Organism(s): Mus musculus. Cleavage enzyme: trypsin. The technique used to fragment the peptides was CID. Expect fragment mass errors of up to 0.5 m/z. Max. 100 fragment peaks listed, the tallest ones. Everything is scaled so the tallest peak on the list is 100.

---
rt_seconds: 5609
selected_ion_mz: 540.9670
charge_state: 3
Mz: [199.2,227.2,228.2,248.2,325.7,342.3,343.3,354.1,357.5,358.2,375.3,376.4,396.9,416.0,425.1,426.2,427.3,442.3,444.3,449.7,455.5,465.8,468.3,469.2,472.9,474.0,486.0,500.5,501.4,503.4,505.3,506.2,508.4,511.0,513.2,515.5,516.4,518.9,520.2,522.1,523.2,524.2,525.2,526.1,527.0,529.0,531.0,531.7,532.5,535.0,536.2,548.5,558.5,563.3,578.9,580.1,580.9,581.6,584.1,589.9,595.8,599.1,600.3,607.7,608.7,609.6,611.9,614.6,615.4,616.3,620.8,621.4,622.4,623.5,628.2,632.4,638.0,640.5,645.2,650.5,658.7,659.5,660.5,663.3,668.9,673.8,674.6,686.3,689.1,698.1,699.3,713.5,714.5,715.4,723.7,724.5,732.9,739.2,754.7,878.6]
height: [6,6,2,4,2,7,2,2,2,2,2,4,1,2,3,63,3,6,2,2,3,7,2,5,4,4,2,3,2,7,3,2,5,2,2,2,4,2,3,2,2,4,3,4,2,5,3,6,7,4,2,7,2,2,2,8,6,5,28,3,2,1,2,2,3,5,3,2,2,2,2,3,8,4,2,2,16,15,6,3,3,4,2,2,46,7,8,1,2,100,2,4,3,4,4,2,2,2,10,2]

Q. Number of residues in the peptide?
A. The peptide has 11 residues.

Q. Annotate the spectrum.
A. [(227.2, "b2"), (342.3, "b3"), (376.4, "y1"), (584.1, "y7++"), (640.5, "y8++"), (650.5, "y3"), (698.1, "y9++"), (754.7, "y10++")]

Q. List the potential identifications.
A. {"ILDIAC[Carbamidomethyl]WVHHK[TMT6plex]": "confident, 99%"}